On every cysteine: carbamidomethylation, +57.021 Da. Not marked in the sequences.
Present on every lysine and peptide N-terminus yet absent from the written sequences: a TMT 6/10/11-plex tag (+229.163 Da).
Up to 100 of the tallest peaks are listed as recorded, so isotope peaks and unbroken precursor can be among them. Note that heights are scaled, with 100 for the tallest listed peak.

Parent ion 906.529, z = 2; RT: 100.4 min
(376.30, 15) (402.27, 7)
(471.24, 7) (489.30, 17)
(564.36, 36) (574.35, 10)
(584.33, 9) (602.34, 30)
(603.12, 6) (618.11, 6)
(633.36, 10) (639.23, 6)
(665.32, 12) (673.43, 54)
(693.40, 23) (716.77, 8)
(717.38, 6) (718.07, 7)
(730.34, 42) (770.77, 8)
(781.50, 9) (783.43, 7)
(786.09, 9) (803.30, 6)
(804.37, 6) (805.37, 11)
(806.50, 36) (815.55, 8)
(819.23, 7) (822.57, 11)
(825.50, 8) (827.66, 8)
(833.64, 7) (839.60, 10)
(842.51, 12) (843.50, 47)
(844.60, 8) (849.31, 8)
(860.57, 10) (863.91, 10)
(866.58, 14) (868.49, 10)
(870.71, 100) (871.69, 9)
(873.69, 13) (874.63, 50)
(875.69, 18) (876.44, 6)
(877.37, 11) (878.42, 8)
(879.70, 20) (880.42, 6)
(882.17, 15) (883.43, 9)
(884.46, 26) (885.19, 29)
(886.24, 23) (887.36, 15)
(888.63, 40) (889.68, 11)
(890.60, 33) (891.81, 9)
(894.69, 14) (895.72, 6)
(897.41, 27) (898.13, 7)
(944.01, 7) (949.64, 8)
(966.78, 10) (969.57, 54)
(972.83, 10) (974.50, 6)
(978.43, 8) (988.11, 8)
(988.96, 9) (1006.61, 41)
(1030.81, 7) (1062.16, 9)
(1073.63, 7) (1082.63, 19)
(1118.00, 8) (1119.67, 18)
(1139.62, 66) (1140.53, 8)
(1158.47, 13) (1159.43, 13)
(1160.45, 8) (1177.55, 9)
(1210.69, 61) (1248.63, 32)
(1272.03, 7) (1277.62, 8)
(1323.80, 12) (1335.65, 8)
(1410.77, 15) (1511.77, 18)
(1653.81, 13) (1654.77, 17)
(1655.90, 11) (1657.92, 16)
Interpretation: ATSIAGLYLESTK
How sure: high, 99%
Mods: only the fixed ones; Formula: C76[13C]8H140N16[15N]2O25; Intensity explained: 45%; Bonds covered: 12 of 12; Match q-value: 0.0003; From protein: Isoform 3 of Dystonin (DST, Q03001-3); Residues: 2136-2148; Organism: Homo sapiens; Neutral mass: 1811.043 Da; Order taken from the database: none
Annotation: y1 376.30, b2 402.27, b3-H2O 471.24, b3 489.30, y3 564.36, a4 574.35, b4-H2O 584.33, b4 602.34, b5 673.43, y4 693.40, b6 730.34, y5 806.50, a7 815.55, b7-H2O 825.50, b7 843.50, b7 13C 844.60, precursor-H2O²⁺ 897.41, y6 969.57, b8 1006.61, y7 1082.63, b9 1119.67, y8 1139.62, y8 13C 1140.53, y9 1210.69, b10 1248.63, y10 1323.80, b11 1335.65, y11 1410.77, y12 1511.77

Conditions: The sample was sourced from Homo sapiens. The sample: fraction: 18. Digestion of the proteins employed trypsin. Recorded with CID fragmentation (instrument: Orbitrap Fusion Lumos). Fragment masses are of low resolution, good to about 0.5 m/z.